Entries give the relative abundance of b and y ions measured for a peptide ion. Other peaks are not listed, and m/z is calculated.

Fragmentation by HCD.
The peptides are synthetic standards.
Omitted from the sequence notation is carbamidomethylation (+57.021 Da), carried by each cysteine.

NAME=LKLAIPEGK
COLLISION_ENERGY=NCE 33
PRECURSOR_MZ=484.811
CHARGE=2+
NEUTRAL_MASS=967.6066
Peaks
855.53|3 (y8)
822.51|1 (b8)
765.49|2 (b7)
727.43|65 (y7)
614.35|20 (y6)
543.31|12 (y5)
539.39|2 (b5)
430.23|100 (y4)
428.27|13 (y8^2)
426.31|5 (b4)
364.22|4 (y7^2)
355.27|8 (b3)
333.18|3 (y3)
242.19|18 (b2)
204.13|26 (y2)
147.11|18 (y1)
END

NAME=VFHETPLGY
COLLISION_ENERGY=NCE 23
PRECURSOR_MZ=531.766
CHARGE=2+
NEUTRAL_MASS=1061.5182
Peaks
881.45|63 (b8)
824.43|94 (b7)
711.35|4 (b6)
614.29|34 (b5)
550.29|3 (y5)
513.25|9 (b4)
449.24|19 (y4)
441.23|16 (b8^2)
412.72|3 (b7^2)
384.20|4 (b3)
356.18|4 (b6^2)
352.19|3 (y3)
239.10|100 (y2)
182.08|74 (y1)
END

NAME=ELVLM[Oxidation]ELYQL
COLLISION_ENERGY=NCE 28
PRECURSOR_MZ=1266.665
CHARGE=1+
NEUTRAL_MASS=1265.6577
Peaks
1007.51|22 (b8)
844.45|53 (b7)
731.36|100 (b6)
602.32|65 (b5)
455.29|25 (b4)
423.22|10 (y3)
342.20|47 (b3)
260.16|7 (y2)
243.13|34 (b2)
END

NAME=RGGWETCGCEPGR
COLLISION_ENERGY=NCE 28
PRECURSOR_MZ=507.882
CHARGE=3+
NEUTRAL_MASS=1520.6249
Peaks
1193.45|2 (b10)
936.37|12 (y8)
904.37|9 (b8)
847.35|12 (b7)
835.32|38 (y7)
687.32|38 (b6)
675.29|100 (y6)
618.27|30 (y5)
586.27|71 (b5)
468.69|8 (y8^2)
458.24|38 (y4)
457.23|23 (b4)
452.69|1 (b8^2)
418.16|19 (y7^2)
344.16|9 (b6^2)
338.15|4 (y6^2)
329.19|63 (y3)
309.64|7 (y5^2)
293.64|5 (b5^2)
232.14|5 (y2)
175.12|10 (y1)
165.10|7 (y3^2)
END

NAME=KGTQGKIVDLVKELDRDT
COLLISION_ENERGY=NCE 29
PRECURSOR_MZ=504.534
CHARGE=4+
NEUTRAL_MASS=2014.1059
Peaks
975.51|8 (y8)
915.50|8 (y16^2)
876.44|36 (y7)
812.50|4 (b8)
800.95|8 (y14^2)
748.35|72 (y6)
713.43|8 (b7)
708.39|44 (y12^2)
651.85|60 (y11^2)
629.68|92 (y17^3)
619.30|44 (y5)
610.67|12 (y16^3)
602.31|48 (y10^2)
600.35|24 (b6)
576.99|4 (y15^3)
570.34|12 (b11^2)
544.80|36 (y9^2)
520.81|28 (b10^2)
506.22|28 (y4)
503.97|12 (b14^3)
488.26|8 (y8^2)
472.60|4 (y12^3)
472.25|8 (b5)
466.28|12 (b13^3)
464.27|32 (b9^2)
438.72|56 (y7^2)
415.23|8 (b4)
406.75|8 (b8^2)
391.19|12 (y3)
357.22|20 (b7^2)
300.68|4 (b6^2)
186.12|12 (b2)
120.07|100 (y1)
END

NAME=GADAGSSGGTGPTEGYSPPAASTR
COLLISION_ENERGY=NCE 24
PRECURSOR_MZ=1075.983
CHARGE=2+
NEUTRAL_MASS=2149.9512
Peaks
1836.84|1 (y20)
1788.77|2 (b21)
1717.73|2 (b20)
1692.78|4 (y18)
1605.75|7 (y17)
1548.73|5 (y16)
1491.71|5 (y15)
1452.59|17 (b17)
1390.66|20 (y14)
1365.56|7 (b16)
1333.64|12 (y13)
1236.59|1 (y12)
1202.49|2 (b15)
1145.47|8 (b14)
1135.54|7 (y11)
1016.43|3 (b13)
1011.95|3 (y22^2)
1006.50|27 (y10)
954.44|6 (y21^2)
949.47|6 (y9)
918.92|8 (y20^2)
890.41|4 (y19^2)
846.89|4 (y18^2)
818.33|5 (b11)
803.38|2 (y17^2)
786.41|36 (y8)
774.87|1 (y16^2)
761.31|9 (b10)
699.38|100 (y7)
660.26|4 (b9)
603.24|3 (b8)
602.33|9 (y6)
546.22|5 (b7)
505.27|2 (y5)
459.18|4 (b6)
434.24|11 (y4)
372.15|3 (b5)
363.20|16 (y3)
315.13|2 (b4)
276.17|5 (y2)
244.09|2 (b3)
175.12|4 (y1)
END

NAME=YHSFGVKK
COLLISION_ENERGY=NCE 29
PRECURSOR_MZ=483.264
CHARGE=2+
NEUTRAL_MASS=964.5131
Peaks
819.41|7 (b7)
802.46|7 (y7)
691.32|21 (b6)
665.40|100 (y6)
592.25|7 (b5)
578.37|12 (y5)
535.23|1 (b4)
431.30|5 (y4)
401.73|71 (y7^2)
388.16|12 (b3)
374.28|2 (y3)
301.13|96 (b2)
275.21|18 (y2)
147.11|33 (y1)
END

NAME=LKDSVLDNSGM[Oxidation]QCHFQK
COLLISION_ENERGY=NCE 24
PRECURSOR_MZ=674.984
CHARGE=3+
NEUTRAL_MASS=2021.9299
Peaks
891.38|100 (y15^2)
833.87|20 (y14^2)
790.35|13 (y13^2)
740.82|27 (y12^2)
684.28|13 (y11^2)
626.76|13 (y10^2)
242.19|20 (b2)
END

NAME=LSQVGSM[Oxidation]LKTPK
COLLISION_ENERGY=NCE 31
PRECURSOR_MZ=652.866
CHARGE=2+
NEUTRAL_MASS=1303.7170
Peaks
1191.64|4 (y11)
1104.61|8 (y10)
1061.57|17 (b10)
976.55|49 (y9)
960.52|6 (b9)
877.48|100 (y8)
832.42|4 (b8)
820.46|15 (y7)
719.34|3 (b7)
596.32|58 (y11^2)
586.39|6 (y5)
552.81|24 (y10^2)
488.78|10 (y9^2)
473.31|6 (y4)
439.24|15 (y8^2)
428.25|11 (b4)
410.73|3 (y7^2)
345.21|40 (y3)
329.18|49 (b3)
244.17|58 (y2)
201.12|19 (b2)
147.11|18 (y1)
END

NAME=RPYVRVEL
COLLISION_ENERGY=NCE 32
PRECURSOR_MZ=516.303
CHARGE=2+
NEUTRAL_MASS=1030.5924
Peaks
875.50|9 (y7)
778.45|1 (y6)
516.29|100 (b4)
450.76|4 (b7^2)
438.25|2 (y7^2)
336.70|2 (b5^2)
END

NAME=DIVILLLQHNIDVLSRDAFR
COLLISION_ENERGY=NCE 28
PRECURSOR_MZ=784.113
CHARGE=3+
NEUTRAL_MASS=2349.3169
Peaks
1061.61|38 (y18^2)
1012.08|69 (y17^2)
955.53|94 (y16^2)
898.99|100 (y15^2)
842.45|94 (y14^2)
785.91|56 (y13^2)
721.88|38 (y12^2)
667.44|19 (b6)
653.35|19 (y11^2)
554.35|31 (b5)
482.27|19 (y8^2)
441.27|44 (b4)
393.22|12 (y3)
328.19|69 (b3)
229.12|44 (b2)
175.12|6 (y1)
END